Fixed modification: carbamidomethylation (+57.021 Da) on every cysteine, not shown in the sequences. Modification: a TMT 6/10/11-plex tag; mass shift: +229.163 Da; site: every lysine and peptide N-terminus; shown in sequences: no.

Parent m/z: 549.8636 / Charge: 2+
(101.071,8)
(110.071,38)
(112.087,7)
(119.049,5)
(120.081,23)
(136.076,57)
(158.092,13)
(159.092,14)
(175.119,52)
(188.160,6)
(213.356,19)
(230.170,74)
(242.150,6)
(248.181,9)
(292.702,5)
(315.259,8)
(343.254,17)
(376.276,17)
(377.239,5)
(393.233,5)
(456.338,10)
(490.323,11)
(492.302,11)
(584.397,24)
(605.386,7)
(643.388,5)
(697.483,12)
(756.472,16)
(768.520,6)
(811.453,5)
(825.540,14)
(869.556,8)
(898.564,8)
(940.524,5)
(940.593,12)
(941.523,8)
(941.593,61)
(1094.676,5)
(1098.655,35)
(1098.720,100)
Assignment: LLQLAGVR (prob. 99%)
Formula: C47[13C]4H92N13[15N]O12; Cleavages seen: 7 of 7; Protein: Autophagy-related protein 2 homolog A (ATG2A, Q2TAZ0); Observed mass: 1097.713 Da; Residues the ladder does not order: none
Assignments: {"y1": 175.12, "y6": 643.39, "y7": 756.47, "b1": 343.25, "b2": 456.34, "b3": 584.40, "b4": 697.48, "b5": 768.52, "b6": 825.54, "y1-17": 158.09, "a1": 315.26, "parent": 1098.72, "internal-LAG": 242.15, "imm Q": 101.07, "imm R-17": 112.09, "tag ion": 230.17}

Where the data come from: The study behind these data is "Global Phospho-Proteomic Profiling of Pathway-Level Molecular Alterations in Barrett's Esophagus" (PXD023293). Material from Homo sapiens was analysed. Experimental condition: material: esophageal biopsy; multiplexed: Barrett's esophagus, paired adjacent normal and non-Barrett's control biopsies. Protease: trypsin. Measured on Q Exactive HF-X. Where isotope peaks gave a fragment's charge, it was converted to its singly charged m/z.